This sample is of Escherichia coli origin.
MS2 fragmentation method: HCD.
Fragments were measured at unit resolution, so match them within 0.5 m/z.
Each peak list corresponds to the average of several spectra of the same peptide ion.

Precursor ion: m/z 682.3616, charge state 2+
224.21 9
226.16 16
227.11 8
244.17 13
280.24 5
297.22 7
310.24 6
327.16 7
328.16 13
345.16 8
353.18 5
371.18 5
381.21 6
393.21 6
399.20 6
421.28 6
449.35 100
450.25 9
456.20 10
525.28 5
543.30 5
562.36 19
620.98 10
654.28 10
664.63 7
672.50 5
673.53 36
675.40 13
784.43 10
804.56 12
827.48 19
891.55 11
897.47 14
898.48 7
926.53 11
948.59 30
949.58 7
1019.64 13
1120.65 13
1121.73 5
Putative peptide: QDTAGSELL(+6.02)PQAK [almost certain]
Molecular formula: C51[13C]6H96N16O22
Theoretical neutral mass: 1362.7086 Da
Bonds covered: 7 of 12
Species: Escherichia coli
Residues whose order the peaks leave open: Q1-D2, L9-K13
Assignments:
ion	m/z
b2-18	226.16
b2	244.17
b3-18	327.16
b3-17	328.16
b3	345.16
b4-17	399.20
b5-17	456.20
b6-17	543.30
y5	562.36
p-18^2	673.53
y6	675.40
b8-18	784.43
y7	804.56
y8	891.55
y9	948.59
y9 iso1	949.58
y10	1019.64
y11	1120.65
y11 iso1	1121.73